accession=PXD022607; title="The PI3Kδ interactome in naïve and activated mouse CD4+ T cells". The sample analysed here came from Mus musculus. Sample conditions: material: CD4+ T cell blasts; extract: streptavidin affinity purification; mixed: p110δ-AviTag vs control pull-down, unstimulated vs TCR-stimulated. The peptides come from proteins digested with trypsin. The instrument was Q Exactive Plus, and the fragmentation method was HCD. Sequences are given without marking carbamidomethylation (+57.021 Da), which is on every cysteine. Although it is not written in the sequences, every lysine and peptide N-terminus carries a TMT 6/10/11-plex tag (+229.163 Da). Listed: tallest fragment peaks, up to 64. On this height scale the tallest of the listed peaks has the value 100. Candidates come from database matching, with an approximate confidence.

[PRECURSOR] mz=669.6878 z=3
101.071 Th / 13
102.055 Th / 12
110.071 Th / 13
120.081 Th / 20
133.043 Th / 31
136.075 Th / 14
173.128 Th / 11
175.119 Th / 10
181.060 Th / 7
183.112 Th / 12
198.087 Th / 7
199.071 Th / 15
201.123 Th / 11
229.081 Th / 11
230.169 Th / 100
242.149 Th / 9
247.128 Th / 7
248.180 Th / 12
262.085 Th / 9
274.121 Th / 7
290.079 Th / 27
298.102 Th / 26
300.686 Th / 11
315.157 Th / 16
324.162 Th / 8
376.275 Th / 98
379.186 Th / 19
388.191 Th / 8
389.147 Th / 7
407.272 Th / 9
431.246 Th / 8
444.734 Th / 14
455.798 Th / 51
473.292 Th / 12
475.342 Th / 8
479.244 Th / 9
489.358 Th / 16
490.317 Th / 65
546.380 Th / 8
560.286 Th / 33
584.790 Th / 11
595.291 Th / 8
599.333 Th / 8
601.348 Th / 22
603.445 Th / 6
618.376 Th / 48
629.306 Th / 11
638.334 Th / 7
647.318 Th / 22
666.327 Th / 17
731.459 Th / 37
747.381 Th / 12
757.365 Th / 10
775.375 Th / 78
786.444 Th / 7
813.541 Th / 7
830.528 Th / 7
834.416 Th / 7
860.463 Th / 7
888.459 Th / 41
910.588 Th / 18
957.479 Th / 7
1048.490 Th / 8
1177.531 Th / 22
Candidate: SNESQLCEVLQNK
Estimated probability: 0.99
Not ruled out: -
Mods: only the fixed ones | Elemental formula: C78[13C]8H145N21[15N]2O29S | Intensity explained: 62% | From protein: Protein mono-ADP-ribosyltransferase PARP9 (Parp9, Q8CAS9) | Neutral mass: 2006.042 Da | Stretches of unproven order: S1-N2
Peak identities: tag ion = 230.169 | y1 = 376.275 | b5 = 775.375 | y2 = 490.317 | y3 = 618.376 | b6 = 888.459 | y4 = 731.459 | b3 = 560.286 | imm(C(cam)) = 133.043 | internal-CE = 290.079 | b4 = 647.318 | b8 = 1177.531 | y3-NH3 = 601.348 | imm(Q) = 101.071 | y2-NH3 = 473.292 | a5 = 747.381 | imm(E) = 102.055 | b4-H2O = 629.306 | b5-H2O = 757.365 | internal-CE-CO = 262.085 | internal-QL = 242.149 | b7 = 1048.490 | b2 = 431.246 | a6 = 860.463 | internal-LC = 274.121 | y5 = 830.528 | internal-CEV = 389.147